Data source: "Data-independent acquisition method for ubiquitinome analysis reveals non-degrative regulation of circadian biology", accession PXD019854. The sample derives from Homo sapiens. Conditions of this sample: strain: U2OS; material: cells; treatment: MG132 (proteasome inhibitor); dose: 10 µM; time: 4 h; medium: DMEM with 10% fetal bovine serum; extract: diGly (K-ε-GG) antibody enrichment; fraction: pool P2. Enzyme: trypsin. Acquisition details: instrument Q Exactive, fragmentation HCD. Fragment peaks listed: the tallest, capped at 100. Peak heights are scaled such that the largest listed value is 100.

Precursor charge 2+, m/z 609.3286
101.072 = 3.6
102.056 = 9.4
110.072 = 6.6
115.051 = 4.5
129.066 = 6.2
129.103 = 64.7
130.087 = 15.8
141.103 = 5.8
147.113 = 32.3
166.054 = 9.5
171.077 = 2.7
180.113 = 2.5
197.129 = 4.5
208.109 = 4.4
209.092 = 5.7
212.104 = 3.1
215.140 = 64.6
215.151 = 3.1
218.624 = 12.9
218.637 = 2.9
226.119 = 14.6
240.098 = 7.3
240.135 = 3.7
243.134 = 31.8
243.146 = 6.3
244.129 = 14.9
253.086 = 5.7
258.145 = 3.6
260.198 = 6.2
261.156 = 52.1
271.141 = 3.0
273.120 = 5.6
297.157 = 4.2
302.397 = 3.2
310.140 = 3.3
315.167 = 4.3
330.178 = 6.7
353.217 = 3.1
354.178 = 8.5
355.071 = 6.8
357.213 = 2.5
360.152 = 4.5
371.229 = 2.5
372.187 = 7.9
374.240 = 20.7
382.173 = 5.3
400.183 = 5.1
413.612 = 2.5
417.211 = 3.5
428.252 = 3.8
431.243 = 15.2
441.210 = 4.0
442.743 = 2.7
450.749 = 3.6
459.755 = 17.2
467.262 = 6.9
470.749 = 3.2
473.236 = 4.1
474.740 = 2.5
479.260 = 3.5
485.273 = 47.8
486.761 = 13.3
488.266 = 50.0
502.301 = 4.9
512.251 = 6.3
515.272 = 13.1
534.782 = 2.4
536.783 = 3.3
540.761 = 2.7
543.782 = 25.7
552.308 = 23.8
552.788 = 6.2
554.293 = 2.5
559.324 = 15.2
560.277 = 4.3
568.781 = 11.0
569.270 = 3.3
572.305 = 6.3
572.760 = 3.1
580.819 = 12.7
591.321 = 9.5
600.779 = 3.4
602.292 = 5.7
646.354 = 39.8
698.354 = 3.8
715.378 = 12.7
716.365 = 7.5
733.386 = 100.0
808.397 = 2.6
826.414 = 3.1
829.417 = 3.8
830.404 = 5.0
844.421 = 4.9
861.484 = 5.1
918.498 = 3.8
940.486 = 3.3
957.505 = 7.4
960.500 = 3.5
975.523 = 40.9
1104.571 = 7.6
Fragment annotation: 147.113 is y1 +K, 261.156 is y2 +N, 374.240 is y3 +L, 502.301 is y4 +Q, 559.324 is y5 +G, 646.354 is y6 +S, 733.386 is y7 +S, 975.523 is y8 +K(+114.04), 488.266 is y8++, 1104.571 is y9 +E, 552.788 is y9++, 243.134 is b2 +LE, 485.273 is b3 +K(+114.04), 572.305 is b4 +S, 716.365 is b6 +SG, 844.421 is b7 +Q, 957.505 is b8 +L, 479.260 is b8++, 129.103 is y1-H2O, 130.087 is y1-NH3, 243.146 is y2-H2O, 244.129 is y2-NH3, 357.213 is y3-NH3, 315.167 is y6-NH3++, 715.378 is y7-H2O, 543.782 is y9-H2O++, 467.262 is b3-H2O, 554.293 is b4-H2O, 698.354 is b6-H2O, 826.414 is b7-H2O, 940.486 is b8-NH3, 470.749 is b8-NH3++, 215.140 is a2, 273.120 is int SGQ, 330.178 is int K(+114.04)S, 354.178 is int EK(+114.04)-H2O, 360.152 is int SSGQ, 372.187 is int EK(+114.04), 417.211 is int K(+114.04)SS, 101.072 is immonium Q, 102.056 is immonium E
Top candidate: LEK(+114.04)SSGQLNK (firm)
PTMs: a diglycine remnant of ubiquitin on K3
Precursor mass error: +1.2 ppm
Explained intensity: 69%
Backbone bonds with an ion: 9 of 9
Order taken from the database: none